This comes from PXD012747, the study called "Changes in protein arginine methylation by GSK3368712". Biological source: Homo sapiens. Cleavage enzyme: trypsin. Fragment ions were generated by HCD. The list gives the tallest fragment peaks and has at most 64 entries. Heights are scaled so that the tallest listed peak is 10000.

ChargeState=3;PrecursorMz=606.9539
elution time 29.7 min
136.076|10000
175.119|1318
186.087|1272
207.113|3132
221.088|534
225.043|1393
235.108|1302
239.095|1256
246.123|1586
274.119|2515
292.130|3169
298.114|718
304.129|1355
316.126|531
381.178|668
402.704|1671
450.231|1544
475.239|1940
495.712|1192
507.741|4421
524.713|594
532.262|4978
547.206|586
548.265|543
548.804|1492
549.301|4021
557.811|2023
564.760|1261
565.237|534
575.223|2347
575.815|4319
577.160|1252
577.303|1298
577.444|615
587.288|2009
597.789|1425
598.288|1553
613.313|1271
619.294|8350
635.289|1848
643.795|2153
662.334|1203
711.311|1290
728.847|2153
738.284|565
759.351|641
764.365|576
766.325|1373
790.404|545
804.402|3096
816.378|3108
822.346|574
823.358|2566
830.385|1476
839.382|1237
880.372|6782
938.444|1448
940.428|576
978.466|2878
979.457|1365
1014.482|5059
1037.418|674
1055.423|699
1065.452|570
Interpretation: GAYAGITGNPSGWHSSSR[Methyl], 90%
PTMs: methylation on R18
Precursor mass error: -2.5 ppm
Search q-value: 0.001
Protein: Vasculin-like protein 1 (GPBP1L1, Q9HC44)
Location: 84-101
Neutral mass: 1817.840 Da
Peak assignments: [(450.231, "y4"), (587.288, "y5"), (830.385, "y7"), (1014.482, "y9"), (507.741, "y9++"), (564.760, "y10++"), (643.795, "y12++"), (764.365, "y15++"), (292.130, "b3"), (635.289, "y12-NH3++"), (274.119, "b3-H2O"), (136.076, "Imm-Y")]
Likely interfering peptide: GGGGSGGYYGQGGM[Oxidation]SGGGWR, charge 3, m/z 607.58; its peaks: y1 175.119, b5 316.126, y4 475.239, y5 532.262, y6 619.294, y7 766.325, y9 880.372, b13 1055.423, y11 1065.452